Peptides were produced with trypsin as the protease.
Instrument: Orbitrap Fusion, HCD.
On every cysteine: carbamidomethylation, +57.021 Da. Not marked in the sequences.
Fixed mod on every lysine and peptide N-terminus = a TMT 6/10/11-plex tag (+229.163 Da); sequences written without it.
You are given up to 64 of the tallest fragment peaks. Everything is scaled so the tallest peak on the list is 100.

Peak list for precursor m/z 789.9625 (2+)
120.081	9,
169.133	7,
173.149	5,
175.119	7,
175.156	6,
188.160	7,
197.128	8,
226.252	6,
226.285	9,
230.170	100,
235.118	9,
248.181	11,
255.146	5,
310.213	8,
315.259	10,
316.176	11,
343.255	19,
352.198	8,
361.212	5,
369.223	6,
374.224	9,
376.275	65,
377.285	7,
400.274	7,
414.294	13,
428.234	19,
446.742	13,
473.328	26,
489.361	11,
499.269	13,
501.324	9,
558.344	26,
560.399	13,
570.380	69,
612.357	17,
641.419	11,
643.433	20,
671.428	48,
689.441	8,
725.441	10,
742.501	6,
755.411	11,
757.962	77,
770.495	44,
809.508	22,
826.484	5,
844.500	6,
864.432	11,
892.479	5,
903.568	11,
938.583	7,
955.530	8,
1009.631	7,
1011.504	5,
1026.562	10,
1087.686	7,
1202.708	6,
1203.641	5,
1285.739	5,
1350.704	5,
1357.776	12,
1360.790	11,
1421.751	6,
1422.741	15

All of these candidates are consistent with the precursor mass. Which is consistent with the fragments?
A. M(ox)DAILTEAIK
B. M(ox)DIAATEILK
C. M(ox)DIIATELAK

Candidate A.

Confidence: secure, 99%
Peak annotations: 376.275: y1, 489.361: y2, 560.399: y3, 689.441: y4, 903.568: y6, 1087.686: y8, 1202.708: y9, 1203.641: b9, 671.428: y4-H2O, 428.234: b2-CH4SO, 499.269: b3-CH4SO, 612.357: b4-CH4SO, 725.441: b5-CH4SO, 826.484: b6-CH4SO, 955.530: b7-CH4SO, 1026.562: b8-CH4SO, 757.962: p-CH4SO 2+, 230.170: cleaved tag